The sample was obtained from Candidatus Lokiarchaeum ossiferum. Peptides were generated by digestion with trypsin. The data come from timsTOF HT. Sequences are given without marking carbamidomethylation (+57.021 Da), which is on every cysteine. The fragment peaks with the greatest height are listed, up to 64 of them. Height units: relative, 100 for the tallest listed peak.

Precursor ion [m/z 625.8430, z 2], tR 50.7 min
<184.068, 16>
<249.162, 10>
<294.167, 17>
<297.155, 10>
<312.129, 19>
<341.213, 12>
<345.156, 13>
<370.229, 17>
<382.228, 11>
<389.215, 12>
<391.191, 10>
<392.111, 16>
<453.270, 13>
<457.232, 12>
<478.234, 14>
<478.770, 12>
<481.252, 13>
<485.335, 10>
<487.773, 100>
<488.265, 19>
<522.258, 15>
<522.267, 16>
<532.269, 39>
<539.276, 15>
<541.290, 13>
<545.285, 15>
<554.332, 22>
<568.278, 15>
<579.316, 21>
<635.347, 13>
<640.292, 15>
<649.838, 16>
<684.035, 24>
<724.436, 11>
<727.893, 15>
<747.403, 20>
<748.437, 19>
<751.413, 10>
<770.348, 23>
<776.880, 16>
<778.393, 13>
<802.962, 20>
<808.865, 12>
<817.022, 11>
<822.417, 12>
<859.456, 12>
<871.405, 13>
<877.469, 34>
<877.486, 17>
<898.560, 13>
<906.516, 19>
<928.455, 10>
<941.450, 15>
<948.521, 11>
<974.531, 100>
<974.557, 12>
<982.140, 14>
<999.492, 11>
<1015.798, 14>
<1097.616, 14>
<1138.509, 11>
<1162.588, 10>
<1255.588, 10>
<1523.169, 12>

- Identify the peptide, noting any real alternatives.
  YLPELINNFK [0.99]

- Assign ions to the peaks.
    249.162 a2
  391.191 y3-NH3
  453.270 int LPEL
  478.770 y8-H2O++
  487.773 y8++
  522.267 y4
  635.347 y5
  748.437 y6
  859.456 y7-H2O
  877.486 y7
  974.531 y8

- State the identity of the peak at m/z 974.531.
  mz=974.531; ion=y8; description=the last 8 residues (PELINNFK), charge 1+

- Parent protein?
  Crotonobetainyl-CoA reductase (NEF87_000329, A0ABY6HN94), residues 110 to 119.